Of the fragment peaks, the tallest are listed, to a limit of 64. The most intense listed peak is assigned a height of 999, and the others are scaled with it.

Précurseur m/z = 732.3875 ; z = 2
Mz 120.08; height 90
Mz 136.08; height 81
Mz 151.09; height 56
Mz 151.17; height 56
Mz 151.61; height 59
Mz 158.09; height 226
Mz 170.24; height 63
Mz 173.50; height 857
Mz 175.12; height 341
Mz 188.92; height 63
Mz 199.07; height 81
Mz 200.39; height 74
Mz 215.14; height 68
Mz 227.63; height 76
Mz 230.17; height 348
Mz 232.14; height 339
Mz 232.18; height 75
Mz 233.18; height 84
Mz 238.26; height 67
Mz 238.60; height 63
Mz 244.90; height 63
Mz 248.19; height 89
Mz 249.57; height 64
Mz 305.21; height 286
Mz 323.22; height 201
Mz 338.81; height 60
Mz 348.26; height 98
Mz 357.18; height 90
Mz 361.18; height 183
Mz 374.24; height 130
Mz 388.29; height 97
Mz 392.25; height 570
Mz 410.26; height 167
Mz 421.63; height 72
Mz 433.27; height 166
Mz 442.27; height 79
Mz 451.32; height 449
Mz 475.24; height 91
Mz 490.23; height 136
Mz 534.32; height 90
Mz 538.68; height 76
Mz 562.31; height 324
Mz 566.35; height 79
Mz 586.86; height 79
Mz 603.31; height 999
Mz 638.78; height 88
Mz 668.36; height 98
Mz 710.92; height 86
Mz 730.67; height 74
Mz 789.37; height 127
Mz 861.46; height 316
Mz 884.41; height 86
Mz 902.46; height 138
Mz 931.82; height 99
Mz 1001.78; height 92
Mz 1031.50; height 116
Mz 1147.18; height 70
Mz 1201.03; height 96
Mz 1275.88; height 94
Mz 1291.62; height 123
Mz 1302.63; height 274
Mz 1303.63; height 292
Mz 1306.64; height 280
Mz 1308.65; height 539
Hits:
  [TMTpro]-QEIADIEEGR (99%)
Molecular formula: C55[13C]7H103N15[15N]2O23
Cleavages seen: 8 of 9
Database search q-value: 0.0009
Precursor neutral mass: 1462.760 Da
Ions assigned: 175.12 = y1 +R, 232.14 = y2 +G, 361.18 = y3 +E, 490.23 = y4 +E, 603.31 = y5 +I, 789.37 = y7 +AD, 902.46 = y8 +I, 1031.50 = y9 +E, 433.27 = b1 +[TMTpro]-Q, 562.31 = b2 +E, 861.46 = b5 +IAD, 158.09 = y1-NH3, 534.32 = a2, 305.21 = tag ion

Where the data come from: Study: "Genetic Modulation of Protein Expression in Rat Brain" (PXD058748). The sample comes from Rattus norvegicus. Sample details: material: whole brain. The proteins were cleaved with trypsin. Tandem mass spectra were obtained on Orbitrap Fusion by means of HCD fragmentation.